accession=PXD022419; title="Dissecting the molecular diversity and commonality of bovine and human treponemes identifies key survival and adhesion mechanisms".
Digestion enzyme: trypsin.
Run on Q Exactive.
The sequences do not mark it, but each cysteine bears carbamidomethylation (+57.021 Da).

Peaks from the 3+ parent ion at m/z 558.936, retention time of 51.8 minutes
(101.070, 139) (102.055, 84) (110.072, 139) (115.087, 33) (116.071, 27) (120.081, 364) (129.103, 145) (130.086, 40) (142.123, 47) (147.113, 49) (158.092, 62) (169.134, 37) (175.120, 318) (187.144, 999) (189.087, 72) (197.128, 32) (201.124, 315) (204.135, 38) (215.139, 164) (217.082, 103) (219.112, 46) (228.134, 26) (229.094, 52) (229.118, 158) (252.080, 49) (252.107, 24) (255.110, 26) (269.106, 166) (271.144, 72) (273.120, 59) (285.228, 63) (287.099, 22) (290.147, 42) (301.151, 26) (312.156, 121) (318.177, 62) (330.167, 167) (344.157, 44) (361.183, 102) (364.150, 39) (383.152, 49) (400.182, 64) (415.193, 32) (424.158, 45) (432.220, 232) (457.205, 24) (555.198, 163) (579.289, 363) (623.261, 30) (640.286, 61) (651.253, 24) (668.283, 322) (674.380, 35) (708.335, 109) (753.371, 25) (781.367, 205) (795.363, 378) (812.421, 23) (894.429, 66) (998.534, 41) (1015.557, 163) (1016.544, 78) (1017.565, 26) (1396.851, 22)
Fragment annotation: y1 (175.12), y2 (290.15), y3 (361.18), y4 (432.22), y5 (579.29), y6 (708.34), y7 (795.36), y8 (894.43), b2 (269.11), b3 (383.15), b5 (555.20), b6 (668.28), b7 (781.37), y1-NH3 (158.09), y2-NH3 (273.12), y3-NH3 (344.16), y4-NH3 (415.19), b6-NH3 (651.25), a6 (640.29), a7 (753.37), SE-CO internal (189.09), DL-CO internal (201.12), SE internal (217.08), FA internal (219.11), DL internal (229.12), HN internal (252.11), NGD internal (287.10), SEF internal (364.15), NGDL internal (400.18), HNGD internal (424.16), imm E (102.06), imm H (110.07), imm F (120.08)
Best match: MHNGDLLVSEFAADR
Match probability: 99%
Modified residues: none
Molecular formula: C71H111N21O24S
Share of listed intensity explained: 60%
Cleavages seen: 12 of 14
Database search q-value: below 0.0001
Source protein: Tetratricopeptide repeat protein (FUT82_11740, A0A0B7H223)
Location: 204-218
Observed mass: 1673.786 Da
Probably mixed in: TLDITIGGNLDKINGK [z=3] - y1 (147.11), y2 (204.14), b2 (215.14), y3 (318.18), b3 (330.17), y6 (674.38), y10 (1015.56)